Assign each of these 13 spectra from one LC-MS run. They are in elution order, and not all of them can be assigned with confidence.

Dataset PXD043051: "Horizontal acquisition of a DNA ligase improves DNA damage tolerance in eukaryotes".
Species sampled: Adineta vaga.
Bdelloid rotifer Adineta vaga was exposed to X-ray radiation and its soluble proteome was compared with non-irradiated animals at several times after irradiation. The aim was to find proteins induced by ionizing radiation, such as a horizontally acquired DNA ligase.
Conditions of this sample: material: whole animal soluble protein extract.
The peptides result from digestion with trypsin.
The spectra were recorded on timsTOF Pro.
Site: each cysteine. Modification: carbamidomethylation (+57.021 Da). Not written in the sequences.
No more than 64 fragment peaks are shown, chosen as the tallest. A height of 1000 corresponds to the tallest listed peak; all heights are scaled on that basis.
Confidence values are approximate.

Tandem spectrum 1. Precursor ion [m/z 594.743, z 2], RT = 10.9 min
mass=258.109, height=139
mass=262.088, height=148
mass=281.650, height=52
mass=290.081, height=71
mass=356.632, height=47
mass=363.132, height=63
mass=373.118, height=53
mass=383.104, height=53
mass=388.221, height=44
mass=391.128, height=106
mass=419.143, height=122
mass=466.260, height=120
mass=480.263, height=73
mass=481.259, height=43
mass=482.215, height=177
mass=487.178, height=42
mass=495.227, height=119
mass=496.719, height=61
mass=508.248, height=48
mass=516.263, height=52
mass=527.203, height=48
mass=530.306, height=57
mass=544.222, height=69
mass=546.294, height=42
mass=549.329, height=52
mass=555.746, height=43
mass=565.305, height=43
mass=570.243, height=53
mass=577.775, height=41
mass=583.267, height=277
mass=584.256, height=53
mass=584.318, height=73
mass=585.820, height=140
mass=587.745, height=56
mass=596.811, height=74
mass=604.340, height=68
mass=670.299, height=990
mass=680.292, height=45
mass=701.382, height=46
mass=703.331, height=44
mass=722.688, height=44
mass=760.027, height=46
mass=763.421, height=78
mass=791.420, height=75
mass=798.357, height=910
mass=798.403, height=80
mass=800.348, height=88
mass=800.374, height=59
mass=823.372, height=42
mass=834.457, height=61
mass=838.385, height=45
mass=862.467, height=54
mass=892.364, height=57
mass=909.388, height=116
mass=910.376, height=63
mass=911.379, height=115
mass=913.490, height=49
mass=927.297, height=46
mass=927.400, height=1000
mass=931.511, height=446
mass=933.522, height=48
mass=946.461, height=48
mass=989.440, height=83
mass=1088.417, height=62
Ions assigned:
- 482.215: y3
- 583.267: y4
- 670.299: y5
- 798.357: y6
- 927.400: y7
- 544.222: y8 2+
- 262.088: b2
- 391.128: b3
- 909.388: y7-H2O
- 910.376: y7-NH3
- 373.118: b3-H2O
- 363.132: a3
- 258.109: internal EQ
- 290.081: internal CE
Peptide: TCEQSTFCR
Estimated probability: 75%

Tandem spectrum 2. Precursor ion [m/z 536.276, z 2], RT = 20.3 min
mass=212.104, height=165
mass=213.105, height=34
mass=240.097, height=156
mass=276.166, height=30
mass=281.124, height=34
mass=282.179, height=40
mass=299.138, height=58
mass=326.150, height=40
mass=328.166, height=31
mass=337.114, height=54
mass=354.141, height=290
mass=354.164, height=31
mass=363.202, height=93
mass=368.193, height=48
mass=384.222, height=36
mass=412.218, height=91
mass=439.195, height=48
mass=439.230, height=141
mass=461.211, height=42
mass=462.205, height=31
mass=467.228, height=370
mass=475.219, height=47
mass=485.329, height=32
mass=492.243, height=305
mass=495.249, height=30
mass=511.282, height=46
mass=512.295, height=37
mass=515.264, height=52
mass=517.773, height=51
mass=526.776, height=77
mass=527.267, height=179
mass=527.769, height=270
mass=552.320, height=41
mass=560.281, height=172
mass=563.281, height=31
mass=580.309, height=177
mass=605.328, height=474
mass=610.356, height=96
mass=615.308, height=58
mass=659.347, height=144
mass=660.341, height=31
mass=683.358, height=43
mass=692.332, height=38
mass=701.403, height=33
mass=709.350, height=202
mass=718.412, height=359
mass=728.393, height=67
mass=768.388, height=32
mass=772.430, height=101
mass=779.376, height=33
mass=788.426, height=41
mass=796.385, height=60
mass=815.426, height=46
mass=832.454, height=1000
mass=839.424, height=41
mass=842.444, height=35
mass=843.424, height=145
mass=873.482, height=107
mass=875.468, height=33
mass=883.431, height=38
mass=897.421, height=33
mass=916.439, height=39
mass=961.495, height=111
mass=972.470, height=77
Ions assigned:
- 276.166: y2
- 363.202: y3
- 492.243: y4
- 605.328: y5
- 718.412: y6
- 832.454: y7
- 240.097: b2
- 354.141: b3
- 467.228: b4
- 580.309: b5
- 709.350: b6
- 796.385: b7
- 897.421: b8
- 475.219: y4-NH3
- 815.426: y7-NH3
- 337.114: b3-NH3
- 563.281: b5-NH3
- 692.332: b6-NH3
- 212.104: a2
- 326.150: a3
- 439.230: a4
- 768.388: a7
- 527.267: parent-H2O 2+
- 527.769: parent-NH3 2+
- 213.105: a2 isotope
Peptide: QE(-h2o)NLIESTR
Estimated probability: 70%

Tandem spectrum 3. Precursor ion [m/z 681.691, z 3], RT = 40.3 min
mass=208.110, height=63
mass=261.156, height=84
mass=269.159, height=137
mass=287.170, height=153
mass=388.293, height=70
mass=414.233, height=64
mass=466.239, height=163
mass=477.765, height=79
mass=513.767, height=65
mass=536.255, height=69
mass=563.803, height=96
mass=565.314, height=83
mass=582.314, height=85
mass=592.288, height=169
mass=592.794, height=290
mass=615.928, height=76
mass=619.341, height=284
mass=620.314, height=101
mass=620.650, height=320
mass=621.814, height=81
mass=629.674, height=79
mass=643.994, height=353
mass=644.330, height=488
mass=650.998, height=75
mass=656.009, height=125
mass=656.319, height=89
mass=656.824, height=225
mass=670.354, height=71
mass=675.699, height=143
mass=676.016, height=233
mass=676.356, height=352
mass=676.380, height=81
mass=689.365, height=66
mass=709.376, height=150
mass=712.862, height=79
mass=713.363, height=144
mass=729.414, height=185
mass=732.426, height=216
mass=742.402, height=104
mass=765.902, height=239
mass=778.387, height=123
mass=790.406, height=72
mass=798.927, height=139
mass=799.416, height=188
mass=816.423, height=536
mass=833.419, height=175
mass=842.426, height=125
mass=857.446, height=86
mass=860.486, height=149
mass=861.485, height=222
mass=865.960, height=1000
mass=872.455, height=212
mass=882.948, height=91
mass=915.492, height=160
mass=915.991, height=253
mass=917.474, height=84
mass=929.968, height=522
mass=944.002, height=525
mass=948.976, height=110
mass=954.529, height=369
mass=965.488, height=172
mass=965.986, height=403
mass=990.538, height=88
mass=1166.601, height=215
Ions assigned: none
Peptide: not identified

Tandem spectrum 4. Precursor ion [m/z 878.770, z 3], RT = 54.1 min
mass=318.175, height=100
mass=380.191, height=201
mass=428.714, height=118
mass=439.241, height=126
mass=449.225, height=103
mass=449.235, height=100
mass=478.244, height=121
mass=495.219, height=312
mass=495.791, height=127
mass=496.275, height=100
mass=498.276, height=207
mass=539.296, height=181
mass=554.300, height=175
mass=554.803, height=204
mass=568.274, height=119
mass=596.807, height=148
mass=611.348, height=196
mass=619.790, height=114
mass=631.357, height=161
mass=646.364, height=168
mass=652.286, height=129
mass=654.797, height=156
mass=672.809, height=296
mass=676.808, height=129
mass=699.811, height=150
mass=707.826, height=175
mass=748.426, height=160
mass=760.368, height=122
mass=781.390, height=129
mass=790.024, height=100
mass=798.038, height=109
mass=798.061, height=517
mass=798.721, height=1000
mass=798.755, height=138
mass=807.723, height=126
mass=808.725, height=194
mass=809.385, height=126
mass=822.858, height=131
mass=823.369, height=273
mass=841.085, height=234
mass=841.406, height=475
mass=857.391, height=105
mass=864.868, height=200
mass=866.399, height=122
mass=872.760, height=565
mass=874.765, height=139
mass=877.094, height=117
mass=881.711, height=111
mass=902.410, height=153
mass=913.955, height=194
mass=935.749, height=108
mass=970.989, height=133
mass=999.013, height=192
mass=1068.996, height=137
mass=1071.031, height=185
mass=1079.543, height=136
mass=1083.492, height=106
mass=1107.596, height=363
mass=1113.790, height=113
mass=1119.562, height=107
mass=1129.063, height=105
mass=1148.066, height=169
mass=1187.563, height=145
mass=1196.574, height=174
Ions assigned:
- 760.368: y7
- 449.225: y8 2+
- 1107.596: y10
- 554.300: y10 2+
- 646.364: y12 2+
- 1079.543: y20 2+
- 1148.066: y21 2+
- 808.725: y22 3+
- 841.085: y23 3+
- 707.826: b13 2+
- 1071.031: y20-NH3 2+
- 619.790: b11-H2O 2+
- 872.760: parent-H2O 3+
- 554.803: y10 2+ isotope
Peptide: IPEHCVFASNTSALPIHEIAANSK(fo)
Estimated probability: 20%
Other contenders: IPEHCVFASNTSALPIHEIAANS(fo)K [15%]
Localization is not certain.

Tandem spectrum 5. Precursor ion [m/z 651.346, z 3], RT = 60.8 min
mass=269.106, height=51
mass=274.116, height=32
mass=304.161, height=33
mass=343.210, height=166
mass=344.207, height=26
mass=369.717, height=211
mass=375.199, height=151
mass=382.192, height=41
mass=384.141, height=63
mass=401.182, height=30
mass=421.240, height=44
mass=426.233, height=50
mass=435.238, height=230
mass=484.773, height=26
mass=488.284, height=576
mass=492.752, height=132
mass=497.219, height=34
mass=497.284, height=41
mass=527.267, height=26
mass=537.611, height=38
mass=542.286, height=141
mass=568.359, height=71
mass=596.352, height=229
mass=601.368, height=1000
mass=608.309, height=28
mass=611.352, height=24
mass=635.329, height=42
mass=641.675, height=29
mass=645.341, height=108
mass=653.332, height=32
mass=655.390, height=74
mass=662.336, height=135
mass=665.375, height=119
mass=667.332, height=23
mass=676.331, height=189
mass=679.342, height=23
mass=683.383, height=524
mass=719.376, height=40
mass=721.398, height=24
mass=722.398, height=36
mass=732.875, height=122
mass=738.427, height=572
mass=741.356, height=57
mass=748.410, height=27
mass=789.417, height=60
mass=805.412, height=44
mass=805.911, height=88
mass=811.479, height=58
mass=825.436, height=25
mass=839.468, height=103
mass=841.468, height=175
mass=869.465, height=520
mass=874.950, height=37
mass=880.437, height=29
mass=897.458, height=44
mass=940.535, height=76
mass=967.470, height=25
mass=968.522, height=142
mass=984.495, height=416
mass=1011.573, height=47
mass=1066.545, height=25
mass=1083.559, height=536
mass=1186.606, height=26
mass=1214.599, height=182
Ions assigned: none
Peptide: no peptide assigned

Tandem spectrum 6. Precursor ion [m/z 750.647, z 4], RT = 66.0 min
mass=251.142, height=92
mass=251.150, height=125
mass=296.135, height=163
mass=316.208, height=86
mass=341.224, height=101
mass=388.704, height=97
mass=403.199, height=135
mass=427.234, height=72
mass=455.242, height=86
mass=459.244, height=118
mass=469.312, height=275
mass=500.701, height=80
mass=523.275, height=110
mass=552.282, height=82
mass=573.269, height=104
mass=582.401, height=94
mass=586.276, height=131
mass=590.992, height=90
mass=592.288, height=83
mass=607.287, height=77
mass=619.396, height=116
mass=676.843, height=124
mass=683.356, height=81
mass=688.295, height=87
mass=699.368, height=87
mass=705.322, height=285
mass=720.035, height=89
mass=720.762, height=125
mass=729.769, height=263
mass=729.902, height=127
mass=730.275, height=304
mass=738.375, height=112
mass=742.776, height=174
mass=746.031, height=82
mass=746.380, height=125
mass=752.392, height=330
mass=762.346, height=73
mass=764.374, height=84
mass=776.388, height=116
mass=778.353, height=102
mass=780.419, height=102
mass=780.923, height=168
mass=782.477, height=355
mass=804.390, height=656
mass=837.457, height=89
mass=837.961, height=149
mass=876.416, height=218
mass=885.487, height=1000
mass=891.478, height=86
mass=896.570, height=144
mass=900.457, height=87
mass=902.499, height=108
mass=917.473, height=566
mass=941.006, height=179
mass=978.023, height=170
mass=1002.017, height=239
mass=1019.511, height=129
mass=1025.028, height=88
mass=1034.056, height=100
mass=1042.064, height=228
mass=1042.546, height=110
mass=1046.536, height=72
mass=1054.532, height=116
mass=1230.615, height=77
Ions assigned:
- 469.312: y4
- 582.401: y5
- 782.477: y7
- 729.902: y12 2+
- 780.419: y13 2+
- 885.487: y15 2+
- 978.023: y17 2+
- 1042.064: y18 2+
- 705.322: b6
- 804.390: b7
- 917.473: b8
- 459.244: b8 2+
- 523.275: b9 2+
- 1230.615: b11
- 941.006: y16-NH3 2+
- 573.269: b5-H2O
- 688.295: b6-NH3
- 900.457: b8-NH3
- 607.287: b11-NH3 2+
- 746.380: parent-NH3 4+
- 427.234: internal IQGQ
- 780.923: y13 2+ isotope
Peptide: GFKD(me)ENVIQGQPITFQCQIEAIPKPK
Estimated probability: 20%
Other contenders: GFKDE(me)NVIQGQPITFQCQIEAIPKPK [15%]
Localization is not certain.

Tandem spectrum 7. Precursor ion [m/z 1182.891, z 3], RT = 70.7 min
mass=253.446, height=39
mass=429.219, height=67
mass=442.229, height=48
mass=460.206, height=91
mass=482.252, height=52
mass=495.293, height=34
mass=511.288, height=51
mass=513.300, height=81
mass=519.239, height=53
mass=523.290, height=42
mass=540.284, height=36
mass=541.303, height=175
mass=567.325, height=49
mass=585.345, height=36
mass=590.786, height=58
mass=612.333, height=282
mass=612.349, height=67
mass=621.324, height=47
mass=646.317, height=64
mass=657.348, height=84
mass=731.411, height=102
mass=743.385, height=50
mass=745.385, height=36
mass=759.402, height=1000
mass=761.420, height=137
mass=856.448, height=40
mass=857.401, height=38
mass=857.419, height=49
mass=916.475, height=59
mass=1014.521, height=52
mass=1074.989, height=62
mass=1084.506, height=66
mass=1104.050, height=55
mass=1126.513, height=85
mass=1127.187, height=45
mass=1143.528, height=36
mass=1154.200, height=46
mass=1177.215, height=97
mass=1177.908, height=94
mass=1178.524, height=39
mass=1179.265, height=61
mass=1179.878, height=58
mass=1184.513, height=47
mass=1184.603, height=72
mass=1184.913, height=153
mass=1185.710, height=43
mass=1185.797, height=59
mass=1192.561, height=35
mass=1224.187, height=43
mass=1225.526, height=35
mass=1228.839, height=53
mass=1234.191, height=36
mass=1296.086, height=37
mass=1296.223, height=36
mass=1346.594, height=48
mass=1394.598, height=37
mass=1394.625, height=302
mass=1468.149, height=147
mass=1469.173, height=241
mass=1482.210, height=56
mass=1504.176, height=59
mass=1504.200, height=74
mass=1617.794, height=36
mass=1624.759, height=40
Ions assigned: none
Peptide: unknown

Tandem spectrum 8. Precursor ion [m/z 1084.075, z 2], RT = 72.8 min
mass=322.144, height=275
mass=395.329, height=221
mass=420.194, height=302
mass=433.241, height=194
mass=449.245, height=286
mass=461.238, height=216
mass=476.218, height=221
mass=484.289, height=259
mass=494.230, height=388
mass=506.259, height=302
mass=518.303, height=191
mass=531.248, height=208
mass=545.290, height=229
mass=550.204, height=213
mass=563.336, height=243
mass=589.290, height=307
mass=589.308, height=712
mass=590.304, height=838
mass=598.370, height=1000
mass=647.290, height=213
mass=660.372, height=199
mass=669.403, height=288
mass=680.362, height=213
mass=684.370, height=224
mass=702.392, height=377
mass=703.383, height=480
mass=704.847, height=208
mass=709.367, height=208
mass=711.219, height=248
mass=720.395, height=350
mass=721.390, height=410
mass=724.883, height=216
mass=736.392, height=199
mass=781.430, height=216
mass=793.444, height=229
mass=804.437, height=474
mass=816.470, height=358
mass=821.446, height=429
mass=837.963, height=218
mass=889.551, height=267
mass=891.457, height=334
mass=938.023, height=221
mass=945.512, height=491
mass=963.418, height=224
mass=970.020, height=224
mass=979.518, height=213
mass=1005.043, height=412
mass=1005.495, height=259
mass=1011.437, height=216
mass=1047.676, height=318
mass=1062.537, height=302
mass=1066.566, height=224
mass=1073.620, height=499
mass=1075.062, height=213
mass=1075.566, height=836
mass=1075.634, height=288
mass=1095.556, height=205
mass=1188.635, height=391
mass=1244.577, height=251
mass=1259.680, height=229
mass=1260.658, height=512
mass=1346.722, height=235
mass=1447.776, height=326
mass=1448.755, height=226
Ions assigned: none
Peptide: not identified

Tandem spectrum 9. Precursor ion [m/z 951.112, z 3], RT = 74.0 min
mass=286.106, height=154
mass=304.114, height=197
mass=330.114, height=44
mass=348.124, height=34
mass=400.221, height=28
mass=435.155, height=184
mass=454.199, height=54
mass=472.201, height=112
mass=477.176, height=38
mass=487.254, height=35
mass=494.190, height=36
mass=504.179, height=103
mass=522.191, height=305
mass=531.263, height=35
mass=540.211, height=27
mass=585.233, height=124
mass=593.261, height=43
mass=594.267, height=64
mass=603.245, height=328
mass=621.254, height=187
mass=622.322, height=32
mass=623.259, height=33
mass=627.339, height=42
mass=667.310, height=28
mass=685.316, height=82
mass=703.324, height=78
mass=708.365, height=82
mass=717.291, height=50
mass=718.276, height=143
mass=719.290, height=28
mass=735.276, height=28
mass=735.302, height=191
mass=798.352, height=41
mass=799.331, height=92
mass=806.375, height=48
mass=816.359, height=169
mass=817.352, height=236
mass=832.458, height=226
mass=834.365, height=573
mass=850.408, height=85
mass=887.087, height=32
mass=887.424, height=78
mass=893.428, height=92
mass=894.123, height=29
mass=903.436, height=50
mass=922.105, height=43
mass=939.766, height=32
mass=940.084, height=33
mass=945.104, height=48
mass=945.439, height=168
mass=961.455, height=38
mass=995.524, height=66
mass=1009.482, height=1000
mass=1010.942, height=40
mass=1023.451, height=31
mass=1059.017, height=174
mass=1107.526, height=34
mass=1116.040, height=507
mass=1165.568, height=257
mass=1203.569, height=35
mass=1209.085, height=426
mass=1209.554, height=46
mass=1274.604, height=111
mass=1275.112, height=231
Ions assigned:
- 995.524: y8
- 708.365: y11 2+
- 887.424: y15 2+
- 1009.482: y17 2+
- 1059.017: y18 2+
- 1116.040: y19 2+
- 1165.568: y20 2+
- 1209.085: y21 2+
- 1274.604: y22 2+
- 922.105: y24 3+
- 304.114: b3
- 435.155: b4
- 522.191: b5
- 621.254: b6
- 735.302: b7
- 834.365: b8
- 1107.526: y9-NH3
- 850.408: y14-NH3 2+
- 286.106: b3-H2O
- 504.179: b5-H2O
- 603.245: b6-H2O
- 717.291: b7-H2O
- 718.276: b7-NH3
- 816.359: b8-H2O
- 817.352: b8-NH3
- 494.190: a5
- 593.261: a6
- 806.375: a8
- 945.104: parent-H2O 3+
- 945.439: parent-NH3 3+
- 330.114: internal SEM-H2O
- 348.124: internal SEM
- 400.221: internal SVNV
- 1275.112: y22 2+ isotope
Peptide: SSEMSVNVPFGDGEYKEHPIPEQFK
Estimated probability: 40%

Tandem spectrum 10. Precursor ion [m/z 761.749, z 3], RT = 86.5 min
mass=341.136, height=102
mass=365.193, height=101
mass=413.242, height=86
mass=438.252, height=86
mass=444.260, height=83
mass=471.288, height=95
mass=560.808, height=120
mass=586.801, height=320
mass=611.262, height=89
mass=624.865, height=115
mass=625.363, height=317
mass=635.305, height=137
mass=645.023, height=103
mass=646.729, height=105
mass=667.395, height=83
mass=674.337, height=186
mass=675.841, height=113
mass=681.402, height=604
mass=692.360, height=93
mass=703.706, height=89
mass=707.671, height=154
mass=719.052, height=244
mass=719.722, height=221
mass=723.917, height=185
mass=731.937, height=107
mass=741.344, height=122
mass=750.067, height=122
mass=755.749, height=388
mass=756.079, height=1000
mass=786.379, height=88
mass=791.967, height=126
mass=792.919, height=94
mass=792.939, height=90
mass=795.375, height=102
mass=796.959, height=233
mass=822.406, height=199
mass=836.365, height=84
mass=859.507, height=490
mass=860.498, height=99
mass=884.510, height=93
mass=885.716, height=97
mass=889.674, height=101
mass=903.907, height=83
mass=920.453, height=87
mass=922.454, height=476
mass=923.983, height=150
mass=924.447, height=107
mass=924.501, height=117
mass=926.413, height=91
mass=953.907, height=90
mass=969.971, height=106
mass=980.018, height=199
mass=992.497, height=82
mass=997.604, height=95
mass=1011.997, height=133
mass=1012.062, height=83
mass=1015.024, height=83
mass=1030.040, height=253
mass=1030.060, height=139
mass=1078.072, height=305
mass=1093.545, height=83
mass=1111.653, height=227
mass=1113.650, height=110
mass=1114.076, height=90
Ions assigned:
- 674.337: y6
- 922.454: y8
- 586.801: y10 2+
- 980.018: y17 2+
- 1078.072: y19 2+
- 719.052: y19 3+
- 997.604: b9
- 1111.653: b10
- 624.865: b11 2+
- 681.402: b12 2+
- 731.937: b13 2+
- 635.305: y11-NH3 2+
- 796.959: b14-NH3 2+
- 755.749: parent-H2O 3+
- 756.079: parent-NH3 3+
- 365.193: internal LNH
- 413.242: internal DLAL
Peptide: KPVLFDLALNHLTFPSLDDK
Estimated probability: 75%

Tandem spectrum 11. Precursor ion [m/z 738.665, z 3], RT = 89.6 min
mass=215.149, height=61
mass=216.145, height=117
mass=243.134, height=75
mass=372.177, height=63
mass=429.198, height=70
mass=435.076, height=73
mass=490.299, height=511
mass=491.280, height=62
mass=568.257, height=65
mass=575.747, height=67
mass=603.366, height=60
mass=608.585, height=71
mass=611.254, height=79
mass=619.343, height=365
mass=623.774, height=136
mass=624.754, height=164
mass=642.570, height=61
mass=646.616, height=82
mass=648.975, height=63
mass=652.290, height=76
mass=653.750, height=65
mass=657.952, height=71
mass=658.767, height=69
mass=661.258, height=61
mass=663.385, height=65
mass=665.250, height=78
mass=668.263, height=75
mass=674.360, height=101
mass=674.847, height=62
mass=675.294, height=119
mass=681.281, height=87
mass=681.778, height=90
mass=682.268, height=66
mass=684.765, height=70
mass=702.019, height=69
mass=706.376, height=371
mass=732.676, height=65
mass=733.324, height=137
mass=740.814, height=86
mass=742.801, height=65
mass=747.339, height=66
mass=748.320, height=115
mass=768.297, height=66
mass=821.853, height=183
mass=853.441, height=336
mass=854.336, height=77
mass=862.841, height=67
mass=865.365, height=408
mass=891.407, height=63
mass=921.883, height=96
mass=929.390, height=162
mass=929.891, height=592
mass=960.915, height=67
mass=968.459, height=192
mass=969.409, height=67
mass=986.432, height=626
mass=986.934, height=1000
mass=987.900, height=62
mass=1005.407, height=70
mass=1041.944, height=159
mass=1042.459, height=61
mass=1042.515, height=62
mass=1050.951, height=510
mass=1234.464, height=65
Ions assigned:
- 490.299: y4
- 619.343: y5
- 706.376: y6
- 853.441: y7
- 748.320: y12 2+
- 821.853: y13 2+
- 865.365: y14 2+
- 929.891: y15 2+
- 986.432: y16 2+
- 1050.951: y17 2+
- 243.134: b2
- 1041.944: y17-H2O 2+
- 372.177: internal EIE
- 986.934: y16 2+ isotope
Peptide: IEIESFFDNEDFSETLTR plus a sodium ion in place of a proton (+21.982 Da), site not determined
Estimated probability: 90%

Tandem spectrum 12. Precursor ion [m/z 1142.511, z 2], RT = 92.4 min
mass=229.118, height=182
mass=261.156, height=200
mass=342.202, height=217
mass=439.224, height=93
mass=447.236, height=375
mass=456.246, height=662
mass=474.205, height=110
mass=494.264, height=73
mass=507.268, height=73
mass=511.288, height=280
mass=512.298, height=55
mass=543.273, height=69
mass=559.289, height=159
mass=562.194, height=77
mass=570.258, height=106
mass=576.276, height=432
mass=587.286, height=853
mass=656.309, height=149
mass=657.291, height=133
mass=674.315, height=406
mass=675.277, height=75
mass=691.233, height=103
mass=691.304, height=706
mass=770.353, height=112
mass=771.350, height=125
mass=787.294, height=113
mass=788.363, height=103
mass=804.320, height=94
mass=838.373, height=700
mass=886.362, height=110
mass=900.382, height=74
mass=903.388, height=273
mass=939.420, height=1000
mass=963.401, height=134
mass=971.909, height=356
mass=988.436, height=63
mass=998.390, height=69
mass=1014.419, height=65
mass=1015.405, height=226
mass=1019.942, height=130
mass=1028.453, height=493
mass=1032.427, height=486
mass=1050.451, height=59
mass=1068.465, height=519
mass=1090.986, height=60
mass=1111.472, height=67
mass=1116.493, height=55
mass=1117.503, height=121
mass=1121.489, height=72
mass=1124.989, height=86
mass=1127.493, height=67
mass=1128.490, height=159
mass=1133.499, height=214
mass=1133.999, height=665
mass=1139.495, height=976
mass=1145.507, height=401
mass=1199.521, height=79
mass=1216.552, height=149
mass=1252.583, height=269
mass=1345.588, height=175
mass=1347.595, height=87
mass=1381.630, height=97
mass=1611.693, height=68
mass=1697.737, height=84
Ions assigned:
- 261.156: y2
- 447.236: y3
- 576.276: y4
- 1068.465: y8
- 1139.495: y9
- 570.258: y9 2+
- 1252.583: y10
- 1381.630: y11
- 1697.737: y14
- 971.909: y16 2+
- 1028.453: y17 2+
- 229.118: b2
- 342.202: b3
- 456.246: b4
- 587.286: b5
- 674.315: b6
- 788.363: b7
- 903.388: b8
- 1032.427: b9
- 1145.507: b10
- 1216.552: b11
- 1050.451: y8-H2O
- 1121.489: y9-H2O
- 963.401: y16-NH3 2+
- 1019.942: y17-NH3 2+
- 439.224: b4-NH3
- 656.309: b6-H2O
- 657.291: b6-NH3
- 770.353: b7-H2O
- 886.362: b8-NH3
- 1014.419: b9-H2O
- 1015.405: b9-NH3
- 1127.493: b10-H2O
- 1128.490: b10-NH3
- 1199.521: b11-NH3
- 559.289: a5
- 1133.499: parent-H2O 2+
- 1133.999: parent-NH3 2+
Peptide: DILNMSNDEIADT(fo)FTEWNK
Estimated probability: 45%
Other contenders: DILNMSNDEIADTFT(fo)EWNK [45%]
Localization is not certain.

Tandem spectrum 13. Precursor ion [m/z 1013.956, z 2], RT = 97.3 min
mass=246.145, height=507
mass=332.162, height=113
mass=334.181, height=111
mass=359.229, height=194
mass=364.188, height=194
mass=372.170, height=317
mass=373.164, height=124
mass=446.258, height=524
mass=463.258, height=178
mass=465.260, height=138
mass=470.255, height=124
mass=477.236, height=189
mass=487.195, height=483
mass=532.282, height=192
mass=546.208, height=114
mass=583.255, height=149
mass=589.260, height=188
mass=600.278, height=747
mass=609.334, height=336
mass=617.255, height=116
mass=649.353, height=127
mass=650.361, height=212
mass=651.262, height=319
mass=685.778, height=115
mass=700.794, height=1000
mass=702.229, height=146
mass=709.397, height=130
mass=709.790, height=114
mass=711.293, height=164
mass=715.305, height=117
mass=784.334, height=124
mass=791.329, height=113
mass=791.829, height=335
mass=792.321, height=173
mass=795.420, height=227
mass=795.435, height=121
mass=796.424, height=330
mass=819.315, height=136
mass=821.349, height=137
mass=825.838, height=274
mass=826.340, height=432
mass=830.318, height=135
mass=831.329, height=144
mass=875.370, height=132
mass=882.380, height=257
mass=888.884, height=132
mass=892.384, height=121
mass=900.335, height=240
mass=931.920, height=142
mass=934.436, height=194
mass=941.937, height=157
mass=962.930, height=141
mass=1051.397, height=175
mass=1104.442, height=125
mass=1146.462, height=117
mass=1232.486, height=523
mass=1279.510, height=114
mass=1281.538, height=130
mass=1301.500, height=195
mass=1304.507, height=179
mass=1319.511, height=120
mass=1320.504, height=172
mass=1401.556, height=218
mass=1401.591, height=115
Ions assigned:
- 246.145: y2
- 359.229: y3
- 446.258: y4
- 609.334: y5
- 795.420: y7
- 372.170: b3
- 487.195: b4
- 600.278: b5
- 715.305: b6
- 830.318: b7
- 1232.486: b10
- 1319.511: b11
- 583.255: b5-NH3
- 900.335: b8-NH3
- 1301.500: b11-H2O
- 1401.556: b12-NH3
- 364.188: internal YSI
- 463.258: internal VYSI
- 831.329: b7 isotope
- 1320.504: b11 isotope
Peptide: NWADIDDSWESVYSIVQ
Estimated probability: 99%
Matched intensity: 41%
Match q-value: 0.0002